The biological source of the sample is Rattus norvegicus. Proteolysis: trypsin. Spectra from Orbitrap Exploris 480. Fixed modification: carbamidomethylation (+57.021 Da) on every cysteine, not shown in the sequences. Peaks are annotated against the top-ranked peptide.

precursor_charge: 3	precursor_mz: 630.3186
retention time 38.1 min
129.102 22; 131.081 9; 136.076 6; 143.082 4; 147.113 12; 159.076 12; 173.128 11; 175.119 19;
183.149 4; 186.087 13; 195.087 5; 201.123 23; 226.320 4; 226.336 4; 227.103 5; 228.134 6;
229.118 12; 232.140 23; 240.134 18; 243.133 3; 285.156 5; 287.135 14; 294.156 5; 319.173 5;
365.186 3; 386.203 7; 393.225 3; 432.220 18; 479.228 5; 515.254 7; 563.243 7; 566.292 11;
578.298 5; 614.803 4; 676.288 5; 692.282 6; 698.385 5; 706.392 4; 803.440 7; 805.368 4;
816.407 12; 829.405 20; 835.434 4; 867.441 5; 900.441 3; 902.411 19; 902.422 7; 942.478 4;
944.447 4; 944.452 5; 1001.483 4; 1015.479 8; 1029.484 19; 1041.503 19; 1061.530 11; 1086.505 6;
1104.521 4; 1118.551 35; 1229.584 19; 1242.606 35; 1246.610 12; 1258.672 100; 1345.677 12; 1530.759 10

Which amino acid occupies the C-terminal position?
The residue is lysine (K).

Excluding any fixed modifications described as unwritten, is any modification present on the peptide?
The answer is no.

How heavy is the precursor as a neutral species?
Mass (neutral) 1887.934 Da, computed as (m/z − 1.00728) × 3.

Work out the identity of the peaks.
147.113 [y1], 365.186 [y3], 479.228 [y4], 578.298 [y5], 706.392 [y6], 835.434 [y7], 1061.530 [y9], 1118.551 [y10], 1246.610 [y11], 1345.677 [y12], 1530.759 [y14], 816.407 [y15++], 159.076 [b2], 129.102 [y1-H2O], 1229.584 [y11-NH3], 614.803 [y11-H2O++], 240.134 [b3-H2O], 131.081 [a2], 285.156 [int(GQV)], 287.135 [int(TGQ)], 386.203 [int(VTGQ)]

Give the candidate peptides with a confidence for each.
1) GTVTGQVQGPEEKVNSMK (prob. 0.99)
Probable second peptide in the scan: IDEPLEGSEDR, charge 2, m/z 630.29; its peaks: 175.119 [y1], 229.118 [b2], 563.243 [y5], 692.282 [y6], 805.368 [y7], 902.422 [y8]